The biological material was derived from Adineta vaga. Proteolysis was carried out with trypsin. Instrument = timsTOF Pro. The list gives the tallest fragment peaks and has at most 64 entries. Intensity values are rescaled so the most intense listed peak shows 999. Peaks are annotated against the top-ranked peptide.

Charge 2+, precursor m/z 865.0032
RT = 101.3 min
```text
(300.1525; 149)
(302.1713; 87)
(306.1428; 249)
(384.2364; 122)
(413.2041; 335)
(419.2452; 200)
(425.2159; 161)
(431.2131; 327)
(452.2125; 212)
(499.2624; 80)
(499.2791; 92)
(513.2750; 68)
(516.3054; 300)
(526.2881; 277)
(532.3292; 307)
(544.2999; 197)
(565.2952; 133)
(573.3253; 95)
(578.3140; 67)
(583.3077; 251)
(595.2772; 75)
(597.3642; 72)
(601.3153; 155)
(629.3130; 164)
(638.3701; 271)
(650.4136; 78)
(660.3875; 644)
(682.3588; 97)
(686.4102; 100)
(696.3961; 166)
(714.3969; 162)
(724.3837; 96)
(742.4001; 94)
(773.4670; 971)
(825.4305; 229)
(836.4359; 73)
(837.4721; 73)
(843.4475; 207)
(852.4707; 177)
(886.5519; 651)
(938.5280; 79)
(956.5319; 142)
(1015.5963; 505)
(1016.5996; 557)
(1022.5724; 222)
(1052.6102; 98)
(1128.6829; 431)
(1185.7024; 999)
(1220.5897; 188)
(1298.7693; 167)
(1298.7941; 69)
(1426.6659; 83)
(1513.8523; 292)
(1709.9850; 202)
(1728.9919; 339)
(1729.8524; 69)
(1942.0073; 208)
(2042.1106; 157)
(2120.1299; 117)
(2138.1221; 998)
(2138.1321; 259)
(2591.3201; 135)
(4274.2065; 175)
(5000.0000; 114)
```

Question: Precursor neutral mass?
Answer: 1727.992 Da, the result of (m/z minus 1.00728) times 2.

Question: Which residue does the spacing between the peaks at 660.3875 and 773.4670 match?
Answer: They sit 113.0795 apart, and that matches leucine or isoleucine (L/I) (residue mass 113.0841).

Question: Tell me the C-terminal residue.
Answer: R, arginine.

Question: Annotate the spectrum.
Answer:
* 419.2452 = y3
* 532.3292 = y4
* 660.3875 = y5
* 773.4670 = y6
* 886.5519 = y7
* 1015.5963 = y8
* 1128.6829 = y9
* 1185.7024 = y10
* 1298.7941 = y11
* 302.1713 = b3
* 431.2131 = b4
* 544.2999 = b5
* 601.3153 = b6
* 714.3969 = b7
* 843.4475 = b8
* 956.5319 = b9
* 413.2041 = b4-H2O
* 526.2881 = b5-H2O
* 583.3077 = b6-H2O
* 696.3961 = b7-H2O
* 825.4305 = b8-H2O
* 938.5280 = b9-H2O
* 516.3054 = a5
* 573.3253 = a6
* 686.4102 = a7
* 1728.9919 = precursor
* 1016.5996 = y8 M+1

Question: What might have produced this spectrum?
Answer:
1. TISELGLEILQIMLR [0.99]

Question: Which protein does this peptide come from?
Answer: Importin N-terminal domain-containing protein (EDS130_LOCUS15797, A0A814I6W0, Adineta ricciae), residues 884 to 898 (other genes whose proteins hold it: 9).